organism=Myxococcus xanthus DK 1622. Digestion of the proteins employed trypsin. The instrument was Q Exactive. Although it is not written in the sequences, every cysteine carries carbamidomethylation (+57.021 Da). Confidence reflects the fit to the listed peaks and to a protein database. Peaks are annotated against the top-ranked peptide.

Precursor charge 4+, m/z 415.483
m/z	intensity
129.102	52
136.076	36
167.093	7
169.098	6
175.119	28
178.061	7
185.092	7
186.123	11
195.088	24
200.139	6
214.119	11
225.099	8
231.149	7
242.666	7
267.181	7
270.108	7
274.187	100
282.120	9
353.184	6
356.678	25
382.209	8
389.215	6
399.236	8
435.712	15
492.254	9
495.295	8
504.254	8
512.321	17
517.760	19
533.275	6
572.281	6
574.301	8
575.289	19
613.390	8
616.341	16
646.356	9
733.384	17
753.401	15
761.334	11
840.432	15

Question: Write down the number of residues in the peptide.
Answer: It has 16 residues.

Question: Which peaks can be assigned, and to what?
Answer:
175.119: y1 +R
274.187: y2 +V
389.215: y3 +D
616.341: y6 +GGL
753.401: y7 +H
840.432: y8 +S
517.760: y10(2+) +GH
574.301: y11(2+) +I
186.123: b2 +GK
399.236: b4 +VN
512.321: b5 +L
169.098: b2-NH3
267.181: b3-H2O
382.209: b4-NH3
495.295: b5-NH3
167.093: internal GH-CO
195.088: internal GH
214.119: internal VN
225.099: internal HS
282.120: internal GHS

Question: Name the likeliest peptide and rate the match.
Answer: GKVNLIGHSHGGLDVR (99%)

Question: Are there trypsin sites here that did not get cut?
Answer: 1 (after K2).

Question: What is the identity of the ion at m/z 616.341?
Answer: m/z 616.341 corresponds to y6, i.e. the last 6 residues (GGLDVR), charge 1+.